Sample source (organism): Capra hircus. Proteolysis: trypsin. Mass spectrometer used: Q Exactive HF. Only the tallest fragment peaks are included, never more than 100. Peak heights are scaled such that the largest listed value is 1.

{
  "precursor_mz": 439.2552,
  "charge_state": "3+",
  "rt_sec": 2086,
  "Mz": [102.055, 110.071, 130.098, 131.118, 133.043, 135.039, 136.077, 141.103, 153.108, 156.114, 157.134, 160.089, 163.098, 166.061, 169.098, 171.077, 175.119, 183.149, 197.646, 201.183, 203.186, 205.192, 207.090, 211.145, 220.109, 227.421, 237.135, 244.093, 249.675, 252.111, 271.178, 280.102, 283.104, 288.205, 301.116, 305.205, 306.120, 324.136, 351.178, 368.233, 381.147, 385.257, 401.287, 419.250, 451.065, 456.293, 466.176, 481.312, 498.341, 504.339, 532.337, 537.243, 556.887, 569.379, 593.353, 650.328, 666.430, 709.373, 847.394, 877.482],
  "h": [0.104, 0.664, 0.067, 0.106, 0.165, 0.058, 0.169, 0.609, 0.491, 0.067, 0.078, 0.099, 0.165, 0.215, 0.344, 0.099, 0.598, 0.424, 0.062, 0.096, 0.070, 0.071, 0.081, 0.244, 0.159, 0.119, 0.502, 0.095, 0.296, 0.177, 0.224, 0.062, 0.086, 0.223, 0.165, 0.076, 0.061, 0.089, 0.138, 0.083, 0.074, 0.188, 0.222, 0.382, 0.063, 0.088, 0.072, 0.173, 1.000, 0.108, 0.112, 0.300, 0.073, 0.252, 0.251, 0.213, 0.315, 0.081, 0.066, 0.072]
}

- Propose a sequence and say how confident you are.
  VHNEGLPAPIIR, 99%

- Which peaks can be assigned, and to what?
  102.055 -> immonium E, 110.071 -> immonium H, 141.103 -> internal PA-CO, 169.098 -> internal PA, 175.119 -> y1, 183.149 -> internal LP-CO, 211.145 -> internal LP, 237.135 -> b2, 244.093 -> internal NE, 249.675 -> y4++, 252.111 -> internal HN, 271.178 -> y2-NH3, 283.104 -> internal NEG-H2O, 288.205 -> y2, 301.116 -> internal NEG, 351.178 -> b3, 401.287 -> y3, 481.312 -> y4-NH3, 498.341 -> y4, 537.243 -> b5, 569.379 -> y5, 650.328 -> b6, 666.430 -> y6